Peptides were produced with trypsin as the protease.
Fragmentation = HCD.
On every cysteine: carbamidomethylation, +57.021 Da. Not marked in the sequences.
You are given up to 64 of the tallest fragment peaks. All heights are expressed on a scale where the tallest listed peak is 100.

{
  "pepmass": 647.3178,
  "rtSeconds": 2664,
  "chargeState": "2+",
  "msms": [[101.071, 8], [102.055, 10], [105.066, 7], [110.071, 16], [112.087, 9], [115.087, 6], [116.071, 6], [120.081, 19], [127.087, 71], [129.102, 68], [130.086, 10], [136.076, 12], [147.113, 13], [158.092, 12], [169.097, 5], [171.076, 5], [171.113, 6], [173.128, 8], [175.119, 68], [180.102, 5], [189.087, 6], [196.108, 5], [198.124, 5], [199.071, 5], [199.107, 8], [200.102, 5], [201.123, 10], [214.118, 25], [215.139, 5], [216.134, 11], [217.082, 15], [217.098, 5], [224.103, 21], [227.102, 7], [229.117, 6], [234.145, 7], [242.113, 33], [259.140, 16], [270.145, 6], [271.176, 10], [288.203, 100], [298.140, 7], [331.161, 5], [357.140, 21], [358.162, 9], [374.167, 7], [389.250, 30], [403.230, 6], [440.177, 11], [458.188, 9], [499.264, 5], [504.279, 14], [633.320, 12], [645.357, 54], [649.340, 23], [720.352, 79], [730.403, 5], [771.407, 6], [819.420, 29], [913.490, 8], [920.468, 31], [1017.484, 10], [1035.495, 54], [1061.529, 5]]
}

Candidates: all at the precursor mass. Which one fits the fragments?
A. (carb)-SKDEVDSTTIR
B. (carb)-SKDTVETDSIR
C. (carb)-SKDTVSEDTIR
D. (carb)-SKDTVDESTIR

C fits best.

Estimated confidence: high, 99%
Ions assigned: E immonium (102.055) | R-NH3 immonium (112.087) | y1-NH3 (158.092) | int(TV-CO) (173.128) | y1 (175.119) | int(DT-CO) (189.087) | int(DT-H2O) (199.071) | int(TV) (201.123) | int(TI) (215.139) | int(DT) (217.082) | b2-NH3 (242.113) | b2 (259.140) | y2-NH3 (271.176) | y2 (288.203) | b6^2+ (331.161) | b3-NH3 (357.140) | b3 (374.167) | y3 (389.250) | b4-NH3 (458.188) | y4 (504.279) | y5 (633.320) | y6 (720.352) | y7 (819.420) | y8 (920.468) | y9-H2O (1017.484) | y9 (1035.495)